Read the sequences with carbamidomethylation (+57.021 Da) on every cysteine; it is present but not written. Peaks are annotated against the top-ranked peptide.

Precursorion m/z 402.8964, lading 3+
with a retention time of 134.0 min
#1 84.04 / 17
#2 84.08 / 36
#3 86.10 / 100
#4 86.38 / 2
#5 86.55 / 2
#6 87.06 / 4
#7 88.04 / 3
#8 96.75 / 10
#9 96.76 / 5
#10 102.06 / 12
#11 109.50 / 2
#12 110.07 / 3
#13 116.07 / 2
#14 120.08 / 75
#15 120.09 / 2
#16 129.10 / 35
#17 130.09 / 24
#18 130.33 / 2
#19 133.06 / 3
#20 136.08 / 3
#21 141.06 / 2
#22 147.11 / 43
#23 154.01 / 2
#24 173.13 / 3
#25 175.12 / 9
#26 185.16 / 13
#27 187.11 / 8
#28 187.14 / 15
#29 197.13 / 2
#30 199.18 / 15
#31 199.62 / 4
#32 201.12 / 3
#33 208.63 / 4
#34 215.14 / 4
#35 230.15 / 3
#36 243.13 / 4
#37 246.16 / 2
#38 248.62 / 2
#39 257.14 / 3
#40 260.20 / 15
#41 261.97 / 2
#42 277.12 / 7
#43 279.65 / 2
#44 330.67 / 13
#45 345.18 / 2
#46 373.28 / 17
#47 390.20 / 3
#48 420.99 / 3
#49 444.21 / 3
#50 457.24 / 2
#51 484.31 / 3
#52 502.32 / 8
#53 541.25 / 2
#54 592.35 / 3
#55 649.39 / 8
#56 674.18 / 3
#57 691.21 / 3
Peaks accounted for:
- y1 +K, 147.11
- y2 +I, 260.20
- y3 +L, 373.28
- y3^2, 187.14
- y4 +E, 502.32
- y5 +F, 649.39
- b2 +TK, 230.15
- b3 +D, 345.18
- b5^2 +VN, 279.65
- y1-H2O, 129.10
- y1-NH3, 130.09
- y4-H2O, 484.31
- b5-NH3, 541.25
- int. EL-CO, 215.14
- int. EL, 243.13
- int. FE, 277.12
- int. FEL, 390.20
- int. KDVN, 457.24
- E-H2O immonium, 84.04
- K-NH3 immonium, 84.08
- L/I immonium, 86.10
- N immonium, 87.06
- D immonium, 88.04
- E immonium, 102.06
- F immonium, 120.08
Plausible peptides:
  TKDVNFELIK | 99%
Modified residues: none; Formula: C55H91N13O17; Intensity explained: 77%; Backbone bonds with an ion: 7 of 9; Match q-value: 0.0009; Source protein: T-complex protein 1 subunit epsilon (TRIADDRAFT_37252, B3RQ14); Location: 202-211; Precursor neutral mass: 1205.667 Da

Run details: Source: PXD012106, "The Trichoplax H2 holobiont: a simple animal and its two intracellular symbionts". In terms of species, the sample is from Trichoplax sp. H2. Recorded for this sample: material: whole animals. Peptides were generated by digestion with trypsin. Run on Q Exactive, fragmented with HCD.